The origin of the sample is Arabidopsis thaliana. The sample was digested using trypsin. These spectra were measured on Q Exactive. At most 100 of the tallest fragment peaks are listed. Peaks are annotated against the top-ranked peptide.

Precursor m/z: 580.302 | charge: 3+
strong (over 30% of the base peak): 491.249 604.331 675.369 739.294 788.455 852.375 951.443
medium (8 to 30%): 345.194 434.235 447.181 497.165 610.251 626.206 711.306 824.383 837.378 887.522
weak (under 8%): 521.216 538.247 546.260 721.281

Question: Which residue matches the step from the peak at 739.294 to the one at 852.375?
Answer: The distance between the peaks is 113.081, which fits the residue mass of leucine or isoleucine (L/I), 113.084.

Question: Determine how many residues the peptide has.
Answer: The peptide is 15 residues long.

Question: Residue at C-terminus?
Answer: K, that is, lysine.

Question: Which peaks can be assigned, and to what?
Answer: 491.249 y5; 604.331 y6; 675.369 y7; 788.455 y8; 887.522 y9; 521.216 b4; 739.294 b5; 852.375 b6; 951.443 b7; 721.281 b5-H2O; 824.383 a6; 497.165 int(YDW[Dioxidation]); 546.260 int(DW[Dioxidation]LV); 610.251 int(YDW[Dioxidation]L); 626.206 int(EYDW[Dioxidation])

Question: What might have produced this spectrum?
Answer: IEYDW[Dioxidation]LVLALGAESK
Reliability: 85%
Alternative assignments: none of these (confidence 15%)